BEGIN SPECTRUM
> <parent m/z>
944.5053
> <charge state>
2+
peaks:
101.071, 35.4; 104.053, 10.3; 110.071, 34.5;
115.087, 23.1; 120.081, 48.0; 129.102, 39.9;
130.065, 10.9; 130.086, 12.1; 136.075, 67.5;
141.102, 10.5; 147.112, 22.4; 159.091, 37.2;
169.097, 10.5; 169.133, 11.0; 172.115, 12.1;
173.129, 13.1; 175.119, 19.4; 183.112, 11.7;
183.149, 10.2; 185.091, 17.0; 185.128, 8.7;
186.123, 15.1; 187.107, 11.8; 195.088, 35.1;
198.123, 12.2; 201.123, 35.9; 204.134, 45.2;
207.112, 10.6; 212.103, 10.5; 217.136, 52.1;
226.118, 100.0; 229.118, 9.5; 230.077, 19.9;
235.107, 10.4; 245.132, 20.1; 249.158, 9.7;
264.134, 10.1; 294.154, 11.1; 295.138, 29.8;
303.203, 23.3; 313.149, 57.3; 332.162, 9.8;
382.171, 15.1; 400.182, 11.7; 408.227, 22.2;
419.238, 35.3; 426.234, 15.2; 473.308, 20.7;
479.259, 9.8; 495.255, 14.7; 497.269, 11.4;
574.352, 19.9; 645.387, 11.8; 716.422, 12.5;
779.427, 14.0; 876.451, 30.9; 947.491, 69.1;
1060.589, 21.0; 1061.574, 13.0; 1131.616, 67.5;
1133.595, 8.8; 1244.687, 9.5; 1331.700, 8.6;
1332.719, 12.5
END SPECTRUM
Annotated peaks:
y1 +K: 147.112
y2 +G: 204.134
y3 +V: 303.203
y5 +GL: 473.308
y6 +T: 574.352
y7 +A: 645.387
y8 +A: 716.422
y9 +C[+57.0215]: 876.451
y10 +A: 947.491
y11 +I: 1060.589
y12 +A: 1131.616
y13 +I: 1244.687
b2 +MI: 245.132
b3 +S: 332.162
y1-H2O: 129.102
y1-NH3: 130.086
y2-H2O: 186.123
y2-NH3: 187.107
a2: 217.136
int SPQ-H2O: 295.138
int SPQ: 313.149
int SPQS: 400.182
int ISPQ: 426.234
int PQSIA: 497.269
immonium Q: 101.071
immonium M: 104.053
Matches:
  MISPQSIAIAC[+57.0215]AATGLVGK, probability 99%
Modified residues: carbamidomethylation on C11
Molecular formula: C81H142N22O25S2
Mass error: +0.1 ppm
Explained intensity: 47%
Cleavages seen: 14 of 18
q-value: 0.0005
Precursor neutral mass: 1886.996 Da

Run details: Protein cleavage by trypsin. The experiment used Q Exactive as its mass spectrometer. Multiply charged fragments may be listed at their singly charged m/z, since the data were charge-deconvoluted.